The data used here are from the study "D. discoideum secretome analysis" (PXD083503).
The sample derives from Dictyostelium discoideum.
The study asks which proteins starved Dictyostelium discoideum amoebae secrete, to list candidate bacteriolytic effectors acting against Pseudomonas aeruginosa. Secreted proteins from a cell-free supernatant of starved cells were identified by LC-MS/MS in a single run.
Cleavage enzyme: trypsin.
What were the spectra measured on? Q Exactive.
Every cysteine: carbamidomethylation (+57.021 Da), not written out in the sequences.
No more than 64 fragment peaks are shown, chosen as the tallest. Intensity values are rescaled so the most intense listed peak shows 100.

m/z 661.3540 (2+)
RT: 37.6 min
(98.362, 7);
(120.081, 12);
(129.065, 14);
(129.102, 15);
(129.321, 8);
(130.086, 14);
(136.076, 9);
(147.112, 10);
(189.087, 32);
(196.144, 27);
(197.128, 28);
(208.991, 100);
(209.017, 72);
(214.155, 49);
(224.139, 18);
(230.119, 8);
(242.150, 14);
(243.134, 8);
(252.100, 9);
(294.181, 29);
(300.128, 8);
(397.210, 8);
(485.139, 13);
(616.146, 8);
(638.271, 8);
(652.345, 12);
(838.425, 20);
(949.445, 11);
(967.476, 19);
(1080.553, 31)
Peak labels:
  120.081 F immonium
  129.102 y1-18
  130.086 y1-17
  147.112 y1
  214.155 a2
  224.139 b2-18
  242.150 b2
  294.181 y2
  652.345 parent-18^2+
  838.425 y7
  967.476 y8
  1080.553 y9
ID: QIIENESTIFK [99%]
PTMs: none
Precursor mass error: +0.7 ppm
Bonds covered: 5 of 10
Source protein: Adenosine deaminase 2 (ADA2, Q553U5)
Organism: Dictyostelium discoideum
Measured neutral mass: 1320.693 Da
Order taken from the database: Q1-I2, N5-I9